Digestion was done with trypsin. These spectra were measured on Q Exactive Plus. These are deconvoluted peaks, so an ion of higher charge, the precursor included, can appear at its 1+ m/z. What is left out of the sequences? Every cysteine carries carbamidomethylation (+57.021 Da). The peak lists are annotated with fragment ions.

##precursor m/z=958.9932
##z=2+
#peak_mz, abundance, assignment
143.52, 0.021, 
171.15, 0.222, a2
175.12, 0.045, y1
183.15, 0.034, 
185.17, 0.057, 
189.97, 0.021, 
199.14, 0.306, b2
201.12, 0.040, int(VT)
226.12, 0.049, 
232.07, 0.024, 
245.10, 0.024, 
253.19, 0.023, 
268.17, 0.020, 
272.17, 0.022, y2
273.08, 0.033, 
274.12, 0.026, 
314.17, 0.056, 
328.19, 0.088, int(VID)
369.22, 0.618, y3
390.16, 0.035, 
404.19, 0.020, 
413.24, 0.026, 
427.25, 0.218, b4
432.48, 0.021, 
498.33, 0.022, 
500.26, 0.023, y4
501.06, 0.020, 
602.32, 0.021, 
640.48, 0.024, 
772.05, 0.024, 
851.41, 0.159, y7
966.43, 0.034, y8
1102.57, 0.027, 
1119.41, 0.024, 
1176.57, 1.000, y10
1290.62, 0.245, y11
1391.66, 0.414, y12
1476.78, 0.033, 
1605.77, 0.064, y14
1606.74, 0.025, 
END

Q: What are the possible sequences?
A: VVIDVTNPLDYSTMPPR (confidence 99%)

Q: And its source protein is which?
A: Putative NADP oxidoreductase, coenzyme F420-dependent (NVIE_021170, A0A060HIJ6), residues 89 to 105.

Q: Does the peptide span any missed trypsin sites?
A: It has none.